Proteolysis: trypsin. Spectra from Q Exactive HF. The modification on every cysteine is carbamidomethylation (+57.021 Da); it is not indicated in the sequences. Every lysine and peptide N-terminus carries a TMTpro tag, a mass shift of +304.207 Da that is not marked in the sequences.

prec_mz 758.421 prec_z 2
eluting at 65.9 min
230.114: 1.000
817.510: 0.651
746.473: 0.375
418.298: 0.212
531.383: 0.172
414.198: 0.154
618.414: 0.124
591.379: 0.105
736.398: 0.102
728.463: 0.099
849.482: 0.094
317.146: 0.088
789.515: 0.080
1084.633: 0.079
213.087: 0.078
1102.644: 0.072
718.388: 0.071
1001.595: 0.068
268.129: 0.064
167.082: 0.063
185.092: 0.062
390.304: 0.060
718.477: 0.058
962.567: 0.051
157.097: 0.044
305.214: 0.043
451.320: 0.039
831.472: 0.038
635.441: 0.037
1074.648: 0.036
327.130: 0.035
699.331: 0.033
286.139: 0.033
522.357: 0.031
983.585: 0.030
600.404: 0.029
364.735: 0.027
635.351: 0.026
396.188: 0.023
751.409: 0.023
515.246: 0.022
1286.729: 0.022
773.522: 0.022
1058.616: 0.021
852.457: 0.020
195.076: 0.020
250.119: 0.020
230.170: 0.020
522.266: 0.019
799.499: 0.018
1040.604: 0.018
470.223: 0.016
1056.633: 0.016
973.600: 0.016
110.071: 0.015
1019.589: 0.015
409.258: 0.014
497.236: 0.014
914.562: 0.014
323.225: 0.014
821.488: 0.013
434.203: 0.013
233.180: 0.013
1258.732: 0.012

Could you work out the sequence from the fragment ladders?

The neutral mass calculated from the precursor m/z 758.421 and charge 2+ is 1514.827 Da.

Reading the y ions from the C-terminus, with water plus a proton (19.018) as the start:
y2 230.114: +211.096 = possibly N + P
y3 317.146: +87.032 = S
y4 414.198: +97.052 = P
y5 515.246: +101.048 = T
y7 699.331: +184.085 = possibly P + S
Gap between the last y ion and the whole peptide (MH+): 816.50 = a gap, left open

b ions in order from the N-terminus, measured from a proton (1.007):
b1 418.298: +417.291 = L/I with the terminal +304.21
b2 531.383: +113.085 = L/I
b3 618.414: +87.031 = S
b4 746.473: +128.059 = Q
b5 817.510: +71.037 = A
b6 914.562: +97.052 = P
b7 1001.595: +87.033 = S
b8 1102.644: +101.049 = T
b10 1286.729: +184.085 = possibly P + S
Whole peptide (MH+, less water) minus the last b ion: 211.10 = possibly N + P

Reading, N- to C-terminus: LLSQAPSTPS[211.096 Da] (unresolved stretches are given as masses). I and L are not distinguished.

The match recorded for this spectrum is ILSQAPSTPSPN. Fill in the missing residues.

PN accounts for the 211.096 gap (calc. 211.096).
Total: 1514.827 Da calculated, 1514.827 Da from the precursor.

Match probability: 0.99
Fragment assignments:
mz,ion
157.10,internal-PS-CO
167.08,internal-PS-H2O
185.09,internal-PS
213.09,y2-NH3
230.11,y2
268.13,internal-PST-H2O
286.14,internal-PST
305.21,whole tag
317.15,y3
390.30,a1
396.19,y4-H2O
414.20,y4
418.30,b1
470.22,internal-PSTPS
497.24,y5-H2O
515.25,y5
531.38,b2
600.40,b3-H2O
618.41,b3
699.33,y7
718.48,a4
728.46,b4-H2O
746.47,b4
789.52,a5
799.50,b5-H2O
817.51,b5
914.56,b6
973.60,a7
983.59,b7-H2O
1001.60,b7
1074.65,a8
1084.63,b8-H2O
1102.64,b8
1258.73,a10
1286.73,b10